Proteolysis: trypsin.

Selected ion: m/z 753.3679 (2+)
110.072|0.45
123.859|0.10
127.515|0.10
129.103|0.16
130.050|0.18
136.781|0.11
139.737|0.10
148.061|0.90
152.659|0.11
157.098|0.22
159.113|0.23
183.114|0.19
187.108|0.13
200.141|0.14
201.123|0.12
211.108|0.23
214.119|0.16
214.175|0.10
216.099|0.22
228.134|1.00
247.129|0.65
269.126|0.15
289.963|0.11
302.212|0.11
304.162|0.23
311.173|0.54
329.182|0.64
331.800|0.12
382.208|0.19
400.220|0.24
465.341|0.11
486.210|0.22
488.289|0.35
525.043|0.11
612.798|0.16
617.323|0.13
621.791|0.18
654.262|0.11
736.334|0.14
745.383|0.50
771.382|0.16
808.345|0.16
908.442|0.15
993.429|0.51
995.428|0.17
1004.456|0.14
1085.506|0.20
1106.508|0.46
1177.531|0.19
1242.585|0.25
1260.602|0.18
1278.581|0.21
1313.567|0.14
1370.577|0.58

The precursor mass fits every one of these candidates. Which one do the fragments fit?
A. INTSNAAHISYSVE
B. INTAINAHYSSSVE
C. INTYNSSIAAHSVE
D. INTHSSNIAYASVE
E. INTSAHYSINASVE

B, INTAINAHYSSSVE.

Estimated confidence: firm, 99%
Annotation: 148.06 [y1+], 247.13 [y2+], 808.35 [y7+], 993.43 [y9+], 1106.51 [y10+], 228.13 [b2+], 329.18 [b3+], 400.22 [b4+], 130.05 [y1-H2O+], 211.11 [b2-NH3+], 311.17 [b3-H2O+], 382.21 [b4-H2O+], 1242.59 [b12-NH3+], 621.79 [b12-NH3++], 200.14 [a2+], 159.11 [int(SV-CO)], 187.11 [int(SV)], 216.10 [int(NT)], 486.21 [int(NAHY)], 110.07 [imm(H)]